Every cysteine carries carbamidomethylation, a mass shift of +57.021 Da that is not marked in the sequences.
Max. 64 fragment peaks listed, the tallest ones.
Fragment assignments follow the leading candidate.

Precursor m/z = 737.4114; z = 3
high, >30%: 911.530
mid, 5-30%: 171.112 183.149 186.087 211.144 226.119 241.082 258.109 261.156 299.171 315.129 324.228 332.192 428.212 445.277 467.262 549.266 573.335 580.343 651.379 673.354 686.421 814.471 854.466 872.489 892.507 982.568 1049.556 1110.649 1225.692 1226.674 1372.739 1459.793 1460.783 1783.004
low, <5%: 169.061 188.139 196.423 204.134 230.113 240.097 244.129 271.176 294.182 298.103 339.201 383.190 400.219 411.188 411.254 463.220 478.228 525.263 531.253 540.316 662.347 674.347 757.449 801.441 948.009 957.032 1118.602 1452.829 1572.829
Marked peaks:
b2+ 171.112
internal PI-CO 183.149
internal GQ 186.087
y2+ 204.134
internal PI 211.144
internal APG 226.119
internal QE-CO 230.113
internal QE-H2O 240.097
y3-NH3+ 244.129
internal QE 258.109
y3+ 261.156
a3+ 271.176
b3+ 299.171
internal GQE 315.129
internal PII 324.228
y4+ 332.192
internal PGAL 339.201
a4+ 400.219
b4-NH3+ 411.188
b4+ 428.212
y5+ 445.277
internal ISFD 463.220
internal PGALQ 467.262
internal SFDK 478.228
b5+ 525.263
y6+ 573.335
internal PGALQI 580.343
internal PIISFD 673.354
y7+ 686.421
y8+ 757.449
y9+ 814.471
y10+ 911.530
y19-NH3++ 948.009
y11+ 982.568
y12+ 1110.649
y13+ 1225.692
y14+ 1372.739
y15+ 1459.793
y18+ 1783.004
Best candidate: LGQEPIISFDKAPGALQIAGGK
Certainty: very strong, 99%
Modifications: none; Molecular formula: C100H164N26O30; Precursor mass error: +0.8 ppm; Explained intensity: 77%; Bond coverage: 18 of 21; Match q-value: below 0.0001; Source protein: Gylcosyl hydrolase 115 C-terminal domain-containing protein (SMACR_06373, A0A8S8ZMS3); Location: 21-42; Taxon: Sordaria macrospora; Residues the ladder does not order: L1-G2, G21-K22

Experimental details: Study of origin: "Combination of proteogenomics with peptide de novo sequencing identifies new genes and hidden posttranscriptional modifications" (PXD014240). Organism(s): Sordaria macrospora. Recorded for this sample: strain: R19027 (wild type); genotype: wild type; genome: PRJNA391581; material: mycelium; time: 7 days; medium: BMM liquid medium; method: trypsin digestion, pH 8. The proteins underwent trypsin digestion.